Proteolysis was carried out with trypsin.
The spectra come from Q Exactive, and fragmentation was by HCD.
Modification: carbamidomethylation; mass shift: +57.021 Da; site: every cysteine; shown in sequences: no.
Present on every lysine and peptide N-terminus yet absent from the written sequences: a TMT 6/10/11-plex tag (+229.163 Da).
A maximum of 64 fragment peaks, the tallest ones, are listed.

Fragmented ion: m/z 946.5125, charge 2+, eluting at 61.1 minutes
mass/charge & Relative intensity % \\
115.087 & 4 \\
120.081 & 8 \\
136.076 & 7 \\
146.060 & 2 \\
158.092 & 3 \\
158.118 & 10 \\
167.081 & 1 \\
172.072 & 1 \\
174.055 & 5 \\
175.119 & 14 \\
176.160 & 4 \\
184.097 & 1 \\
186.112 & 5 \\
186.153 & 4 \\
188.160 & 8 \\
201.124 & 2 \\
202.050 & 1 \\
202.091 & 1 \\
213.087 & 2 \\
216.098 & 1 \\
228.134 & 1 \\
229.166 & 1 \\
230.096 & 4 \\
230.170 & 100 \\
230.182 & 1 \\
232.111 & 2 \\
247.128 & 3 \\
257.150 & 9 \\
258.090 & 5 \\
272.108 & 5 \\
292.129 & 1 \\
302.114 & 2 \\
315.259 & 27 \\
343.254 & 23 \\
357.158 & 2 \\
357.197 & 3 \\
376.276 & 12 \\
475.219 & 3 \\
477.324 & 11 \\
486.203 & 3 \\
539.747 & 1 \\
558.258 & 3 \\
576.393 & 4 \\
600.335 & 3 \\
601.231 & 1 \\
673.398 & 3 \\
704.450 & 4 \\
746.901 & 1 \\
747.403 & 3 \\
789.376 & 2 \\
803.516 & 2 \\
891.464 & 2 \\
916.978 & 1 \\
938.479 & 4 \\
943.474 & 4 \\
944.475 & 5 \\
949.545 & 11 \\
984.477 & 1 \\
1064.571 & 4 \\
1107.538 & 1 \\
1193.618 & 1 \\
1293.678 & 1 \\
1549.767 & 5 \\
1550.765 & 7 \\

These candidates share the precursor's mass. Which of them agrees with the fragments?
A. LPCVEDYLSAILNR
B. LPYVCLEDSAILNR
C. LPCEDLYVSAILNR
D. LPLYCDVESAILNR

Option A. Per candidate, the matched b and y ions number 9 for A, 4 for B, 5 for C and 4 for D.

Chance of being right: 99%
Ion assignments:
tag ion: 230.170
a1: 315.259
b1: 343.254
y1: 175.119
y8: 949.545
immonium Y: 136.076
y13 isotope: 1550.765
y13: 1549.767
b6 isotope: 944.475
b6: 943.474
y9: 1064.571
int PCVE: 486.203
y6: 673.398
y1-NH3: 158.092
b3: 600.335
int PCV: 357.158
int PCVED: 601.231
y10: 1193.618